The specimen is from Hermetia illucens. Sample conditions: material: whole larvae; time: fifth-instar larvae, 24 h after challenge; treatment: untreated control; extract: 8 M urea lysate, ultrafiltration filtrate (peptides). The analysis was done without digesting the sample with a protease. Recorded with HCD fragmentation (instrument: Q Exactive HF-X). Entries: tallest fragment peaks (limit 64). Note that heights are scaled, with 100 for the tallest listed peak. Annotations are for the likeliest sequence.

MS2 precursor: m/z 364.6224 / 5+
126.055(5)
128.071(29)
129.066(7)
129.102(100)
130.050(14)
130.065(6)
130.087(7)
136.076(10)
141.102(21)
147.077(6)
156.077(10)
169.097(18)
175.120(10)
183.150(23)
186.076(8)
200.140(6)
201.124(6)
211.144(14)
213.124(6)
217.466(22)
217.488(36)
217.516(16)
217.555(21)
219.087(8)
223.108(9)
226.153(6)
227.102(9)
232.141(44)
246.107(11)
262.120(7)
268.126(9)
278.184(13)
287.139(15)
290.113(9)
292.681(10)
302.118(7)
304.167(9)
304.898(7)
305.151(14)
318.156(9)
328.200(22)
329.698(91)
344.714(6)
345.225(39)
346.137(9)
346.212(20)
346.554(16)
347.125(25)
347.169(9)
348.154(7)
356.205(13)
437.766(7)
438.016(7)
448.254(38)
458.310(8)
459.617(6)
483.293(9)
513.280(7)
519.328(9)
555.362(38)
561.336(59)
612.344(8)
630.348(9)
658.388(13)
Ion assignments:
175.120 → y1 +R
232.141 → y2 +G
345.225 → y3 +I
458.310 → y4 +L
555.362 → y5 +P
278.184 → y5^2
519.328 → y9^2
346.554 → y9^3
169.097 → b2 +AP
328.200 → y3-NH3
141.102 → a2
483.293 → PEKK internal
Call: APKKVEEPEKKPLIGR - good, 90%
Error: +1.6 ppm
Explained intensity: 23%
Cleavages seen: 7 of 15
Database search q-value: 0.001
Species: Hermetia illucens